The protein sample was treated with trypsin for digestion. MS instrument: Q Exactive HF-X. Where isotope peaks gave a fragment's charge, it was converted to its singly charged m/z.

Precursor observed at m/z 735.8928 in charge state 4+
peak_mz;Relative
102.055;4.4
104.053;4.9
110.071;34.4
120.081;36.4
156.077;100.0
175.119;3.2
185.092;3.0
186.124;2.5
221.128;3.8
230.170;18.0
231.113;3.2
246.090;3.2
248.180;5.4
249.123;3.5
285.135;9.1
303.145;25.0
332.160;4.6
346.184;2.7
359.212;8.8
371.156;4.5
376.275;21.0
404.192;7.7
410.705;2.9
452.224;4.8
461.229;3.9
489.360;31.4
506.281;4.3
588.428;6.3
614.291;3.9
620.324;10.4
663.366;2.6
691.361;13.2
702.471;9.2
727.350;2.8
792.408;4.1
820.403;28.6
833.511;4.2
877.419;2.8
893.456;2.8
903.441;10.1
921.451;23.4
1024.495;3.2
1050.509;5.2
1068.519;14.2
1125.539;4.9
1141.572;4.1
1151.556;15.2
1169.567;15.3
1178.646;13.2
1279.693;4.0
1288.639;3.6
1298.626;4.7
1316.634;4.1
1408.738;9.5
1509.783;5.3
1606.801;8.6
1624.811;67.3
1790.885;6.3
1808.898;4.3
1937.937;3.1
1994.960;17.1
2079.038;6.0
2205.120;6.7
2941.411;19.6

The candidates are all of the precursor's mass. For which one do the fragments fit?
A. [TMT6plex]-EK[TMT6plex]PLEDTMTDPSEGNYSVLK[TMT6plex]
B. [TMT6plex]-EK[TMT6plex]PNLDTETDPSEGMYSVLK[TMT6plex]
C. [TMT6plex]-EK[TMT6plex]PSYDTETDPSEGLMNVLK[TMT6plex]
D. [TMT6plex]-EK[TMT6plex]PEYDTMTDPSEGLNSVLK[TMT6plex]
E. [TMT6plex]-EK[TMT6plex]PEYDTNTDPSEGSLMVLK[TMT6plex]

Best fit: C
Count the b and y ions that match: 4 for A, 5 for B, 14 for C, 4 for D and 4 for E.

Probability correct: 99%
Identified fragments:
376.275 y1 +K[TMT6plex]
489.360 y2 +L
588.428 y3 +V
702.471 y4 +N
833.511 y5 +M
359.212 b1 +[TMT6plex]-E
1178.646 b6
1279.693 b7 +T
1408.738 b8 +E
1509.783 b9 +T
1624.811 b10 +D
1808.898 b12 +PS
1937.937 b13 +E
1994.960 b14 +G
1606.801 b10-H2O
1790.885 b12-H2O
371.156 internal-PSEG
102.055 E immonium
104.053 M immonium
230.170 tag ion